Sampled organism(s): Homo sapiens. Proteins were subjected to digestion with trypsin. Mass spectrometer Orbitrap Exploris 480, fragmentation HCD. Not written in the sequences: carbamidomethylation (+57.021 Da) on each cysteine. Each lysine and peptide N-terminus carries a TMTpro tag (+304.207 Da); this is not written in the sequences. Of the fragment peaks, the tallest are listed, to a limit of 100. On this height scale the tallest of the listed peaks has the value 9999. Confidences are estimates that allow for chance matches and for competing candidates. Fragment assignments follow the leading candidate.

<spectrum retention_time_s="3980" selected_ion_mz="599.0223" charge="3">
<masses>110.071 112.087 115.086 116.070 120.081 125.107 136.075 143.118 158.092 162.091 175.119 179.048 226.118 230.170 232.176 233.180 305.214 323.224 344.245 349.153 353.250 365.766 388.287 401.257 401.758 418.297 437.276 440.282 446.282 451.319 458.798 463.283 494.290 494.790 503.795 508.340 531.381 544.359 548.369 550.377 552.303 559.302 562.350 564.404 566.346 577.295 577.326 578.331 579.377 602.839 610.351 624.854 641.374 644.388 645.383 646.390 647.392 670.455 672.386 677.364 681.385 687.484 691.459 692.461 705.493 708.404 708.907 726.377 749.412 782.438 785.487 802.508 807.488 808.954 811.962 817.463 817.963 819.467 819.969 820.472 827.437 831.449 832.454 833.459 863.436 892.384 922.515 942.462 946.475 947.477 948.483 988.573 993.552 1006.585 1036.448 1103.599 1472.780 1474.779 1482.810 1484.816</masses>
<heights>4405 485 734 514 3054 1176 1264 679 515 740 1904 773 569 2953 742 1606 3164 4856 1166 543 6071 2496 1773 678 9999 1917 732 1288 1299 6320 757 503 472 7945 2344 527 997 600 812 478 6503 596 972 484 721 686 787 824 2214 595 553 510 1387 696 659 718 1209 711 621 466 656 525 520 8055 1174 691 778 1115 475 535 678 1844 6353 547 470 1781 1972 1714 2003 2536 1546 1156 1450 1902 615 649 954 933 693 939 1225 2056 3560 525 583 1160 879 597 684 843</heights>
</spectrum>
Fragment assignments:
m/z 451.319: y1
m/z 579.377: y2
m/z 692.461: y3
m/z 807.488: y4
m/z 922.515: y5
m/z 993.552: y6
m/z 418.297: b1
m/z 531.381: b2
m/z 687.484: b3
m/z 344.245: b3++
m/z 802.508: b4
m/z 401.758: b4++
m/z 437.276: b5++
m/z 988.573: b6
m/z 494.790: b6++
m/z 1103.599: b7
m/z 552.303: b7++
m/z 562.350: y2-NH3
m/z 670.455: b3-NH3
m/z 785.487: b4-NH3
m/z 112.087: imm R-NH3
m/z 305.214: cleaved tag
Interpretation: LLRDADDLQK
How sure: 99%
Modified residues: only the fixed ones | Calculated mass: 1794.0496 Da | Error: -2.5 ppm | Source protein: Apolipoprotein E (APOE, P02649) | Position in protein: 166-175 | Protein's organism: Homo sapiens | Precursor neutral mass: 1794.045 Da | Residues the ladder does not order: none